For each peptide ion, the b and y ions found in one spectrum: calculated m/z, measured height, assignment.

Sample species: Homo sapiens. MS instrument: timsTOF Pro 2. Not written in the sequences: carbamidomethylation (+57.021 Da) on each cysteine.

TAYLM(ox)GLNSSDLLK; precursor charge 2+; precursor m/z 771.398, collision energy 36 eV
1093.5558 999 (y10)
336.1554 491 (b3)
449.2395 477 (b4)
662.3719 474 (y6)
596.2748 334 (b5)
260.1969 324 (y2)
946.5204 314 (y9)
373.2809 276 (y3)
776.4149 249 (y7)
1054.4874 242 (b10)
575.3399 232 (y5)
766.3804 222 (b7)
889.4989 208 (y8)
488.3079 184 (y4)
653.2963 170 (b6)
1369.7031 140 (y12)
1169.5143 119 (b11)
967.4553 92 (b9)
880.4233 89 (b8)
1395.6825 85 (b13)
1206.6399 37 (y11)

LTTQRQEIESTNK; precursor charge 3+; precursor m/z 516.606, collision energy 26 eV
667.3389 999 (y11 2+)
717.8628 331 (y12 2+)
578.2780 190 (y5)
857.4476 159 (b7)
300.6768 108 (b5 2+)
616.8151 105 (y10 2+)
429.2274 89 (b7 2+)
701.3521 79 (b12 2+)
552.7858 72 (y9 2+)
485.7694 69 (b8 2+)
364.7061 66 (b6 2+)
691.3621 58 (y6)
449.2354 56 (y4)
550.2908 53 (b9 2+)
362.2034 48 (y3)
1186.6062 47 (b10)
728.4050 46 (b6)
600.3464 44 (b5)
261.1557 33 (y2)
820.4047 29 (y7)
948.4633 24 (y8)
970.5316 10 (b8)

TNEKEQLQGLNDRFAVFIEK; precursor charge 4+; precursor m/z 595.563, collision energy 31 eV
704.8828 999 (y12 2+)
768.9121 500 (y13 2+)
676.3721 391 (y11 2+)
486.2433 350 (b8 2+)
730.3366 350 (b6)
889.4834 348 (y15 2+)
365.6719 338 (b6 2+)
602.2780 279 (b5)
301.6426 276 (b5 2+)
825.4541 267 (y14 2+)
922.4685 267 (b16 2+)
345.1405 251 (b3)
954.0047 220 (y16 2+)
389.2395 199 (y3)
422.2140 199 (b7 2+)
1028.5007 195 (b9)
216.0979 189 (b2)
635.3763 189 (y5)
872.9343 171 (b15 2+)
473.2354 168 (b4)
276.1554 164 (y2)
536.3079 164 (y4)
619.8300 155 (y10 2+)
837.4157 149 (b14 2+)
843.4207 149 (b7)
562.8086 143 (y9 2+)
853.4818 133 (y7)
628.3175 31 (b11 2+)
1009.5829 31 (y8)

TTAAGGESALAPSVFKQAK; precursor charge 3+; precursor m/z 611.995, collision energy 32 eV
904.5251 999 (y8)
745.4041 800 (y15 2+)
780.9227 676 (y16 2+)
975.5622 661 (y9)
621.3719 558 (y5)
452.7662 551 (y8 2+)
623.8613 448 (y12 2+)
345.1768 426 (b4)
346.2085 397 (y3)
807.4723 389 (y7)
274.1397 382 (b3)
474.3035 330 (y4)
859.4156 330 (b10)
1159.6833 330 (y11)
1246.7155 323 (y12)
746.3315 206 (b9)
816.4412 191 (y17 2+)
1088.6462 191 (y10)
930.4527 147 (b11)

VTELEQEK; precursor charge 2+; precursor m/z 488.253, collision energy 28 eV
876.4309 999 (y7)
775.3832 880 (y6)
646.3406 450 (y5)
533.2566 297 (y4)
330.1660 149 (b3)
276.1554 103 (y2)
404.2140 94 (y3)
700.3512 88 (b6)
829.3938 48 (b7)

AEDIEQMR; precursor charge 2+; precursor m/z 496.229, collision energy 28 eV
791.3716 999 (y6)
676.3447 544 (y5)
563.2606 385 (y4)
434.2180 299 (y3)
920.4142 237 (y7)
306.1594 110 (y2)
817.3397 100 (b7)
316.1139 97 (b3)
558.2406 30 (b5)

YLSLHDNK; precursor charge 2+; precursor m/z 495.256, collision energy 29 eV
713.3577 999 (y6)
826.4418 538 (y7)
513.2416 502 (y4)
729.3566 200 (b6)
626.3256 163 (y5)
261.1557 137 (y2)
376.1827 125 (y3)
277.1547 83 (b2)
614.3297 75 (b5)
364.1867 73 (b3)
843.3995 39 (b7)

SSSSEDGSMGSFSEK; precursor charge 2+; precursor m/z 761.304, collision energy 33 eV
929.4033 999 (y9)
593.2049 911 (b6)
1044.4303 911 (y10)
597.2878 790 (y5)
654.3093 727 (y6)
785.3498 639 (y7)
737.2584 531 (b8)
872.3818 512 (y8)
1173.4729 468 (y11)
276.1554 461 (y2)
510.2558 455 (y4)
349.1354 398 (b4)
1012.3524 373 (b11)
363.1874 367 (y3)
478.1780 322 (b5)
1260.5049 285 (y12)
868.2989 259 (b9)
650.2264 234 (b7)
1246.4529 234 (b13)
262.1034 190 (b3)
1159.4208 171 (b12)
925.3204 158 (b10)
1347.5369 145 (y13)

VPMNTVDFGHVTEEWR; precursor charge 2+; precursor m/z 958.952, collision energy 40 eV
543.2595 999 (b5)
490.2408 853 (y3)
1160.5483 743 (y9)
442.2119 682 (b4)
361.1983 646 (y2)
961.4448 646 (b9)
1197.5721 621 (b11)
904.4233 548 (b8)
819.3995 451 (y6)
757.3549 426 (b7)
720.3311 378 (y5)
1013.4799 134 (y8)